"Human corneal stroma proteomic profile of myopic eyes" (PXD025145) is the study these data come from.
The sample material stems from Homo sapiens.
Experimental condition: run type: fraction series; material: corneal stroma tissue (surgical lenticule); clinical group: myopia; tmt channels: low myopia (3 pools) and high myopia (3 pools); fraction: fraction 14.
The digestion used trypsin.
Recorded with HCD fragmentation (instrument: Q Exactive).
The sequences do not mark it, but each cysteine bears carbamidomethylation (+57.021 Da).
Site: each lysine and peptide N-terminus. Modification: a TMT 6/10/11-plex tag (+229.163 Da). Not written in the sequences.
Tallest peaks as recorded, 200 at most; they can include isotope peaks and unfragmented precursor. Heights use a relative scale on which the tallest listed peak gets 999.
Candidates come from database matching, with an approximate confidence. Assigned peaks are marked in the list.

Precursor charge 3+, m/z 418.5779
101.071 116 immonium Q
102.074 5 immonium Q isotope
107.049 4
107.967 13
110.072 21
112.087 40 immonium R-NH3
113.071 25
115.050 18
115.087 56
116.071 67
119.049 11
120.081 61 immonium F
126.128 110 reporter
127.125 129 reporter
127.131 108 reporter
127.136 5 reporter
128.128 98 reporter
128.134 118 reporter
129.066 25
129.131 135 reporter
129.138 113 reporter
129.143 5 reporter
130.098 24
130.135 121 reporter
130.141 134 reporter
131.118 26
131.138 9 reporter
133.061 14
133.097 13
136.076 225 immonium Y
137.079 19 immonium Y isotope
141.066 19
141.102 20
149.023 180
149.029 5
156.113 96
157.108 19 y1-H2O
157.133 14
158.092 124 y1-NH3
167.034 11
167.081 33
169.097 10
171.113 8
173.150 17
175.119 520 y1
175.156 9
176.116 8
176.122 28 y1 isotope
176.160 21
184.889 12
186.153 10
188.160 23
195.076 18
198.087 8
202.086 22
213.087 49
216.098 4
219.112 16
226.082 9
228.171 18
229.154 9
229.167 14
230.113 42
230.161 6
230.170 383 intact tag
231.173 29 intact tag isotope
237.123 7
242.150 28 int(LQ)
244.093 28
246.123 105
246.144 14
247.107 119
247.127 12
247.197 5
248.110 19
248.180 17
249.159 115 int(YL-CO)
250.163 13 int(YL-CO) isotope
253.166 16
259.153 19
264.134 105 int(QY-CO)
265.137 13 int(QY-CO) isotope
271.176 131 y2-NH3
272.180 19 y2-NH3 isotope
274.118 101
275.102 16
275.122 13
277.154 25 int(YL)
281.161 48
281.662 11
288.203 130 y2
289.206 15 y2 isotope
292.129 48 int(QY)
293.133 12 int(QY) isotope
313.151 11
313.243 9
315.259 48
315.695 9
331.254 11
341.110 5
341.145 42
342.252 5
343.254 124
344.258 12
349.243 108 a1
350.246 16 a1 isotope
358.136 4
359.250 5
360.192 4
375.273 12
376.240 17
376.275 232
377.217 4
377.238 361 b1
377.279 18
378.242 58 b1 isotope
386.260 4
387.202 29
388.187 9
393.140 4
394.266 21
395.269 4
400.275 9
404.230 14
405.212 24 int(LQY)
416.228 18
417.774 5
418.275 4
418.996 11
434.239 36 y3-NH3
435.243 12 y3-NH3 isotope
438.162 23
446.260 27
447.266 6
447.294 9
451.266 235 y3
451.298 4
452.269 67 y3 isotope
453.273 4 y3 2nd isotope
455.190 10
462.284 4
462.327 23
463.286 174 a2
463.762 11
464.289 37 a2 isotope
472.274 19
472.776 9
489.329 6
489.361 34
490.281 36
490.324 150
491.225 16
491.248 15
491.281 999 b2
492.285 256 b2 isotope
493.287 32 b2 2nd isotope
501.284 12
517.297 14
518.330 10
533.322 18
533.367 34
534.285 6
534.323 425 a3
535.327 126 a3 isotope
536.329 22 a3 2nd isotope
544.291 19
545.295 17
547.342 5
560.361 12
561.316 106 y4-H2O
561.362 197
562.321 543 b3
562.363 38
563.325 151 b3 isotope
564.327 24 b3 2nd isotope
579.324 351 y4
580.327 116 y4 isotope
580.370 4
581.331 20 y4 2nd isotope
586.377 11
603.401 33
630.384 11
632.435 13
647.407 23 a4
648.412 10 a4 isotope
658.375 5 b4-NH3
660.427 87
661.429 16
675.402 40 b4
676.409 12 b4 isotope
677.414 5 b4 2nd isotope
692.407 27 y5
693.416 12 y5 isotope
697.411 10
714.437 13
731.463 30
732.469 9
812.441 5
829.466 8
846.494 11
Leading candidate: FNALQYLR [99%]
PTMs: only the fixed ones
Theoretical neutral mass: 1252.7131 Da
Mass error: -1.0 ppm
Bond coverage: 7 of 7
Organism: Homo sapiens
Observed mass: 1252.712 Da
Stretches of unproven order: none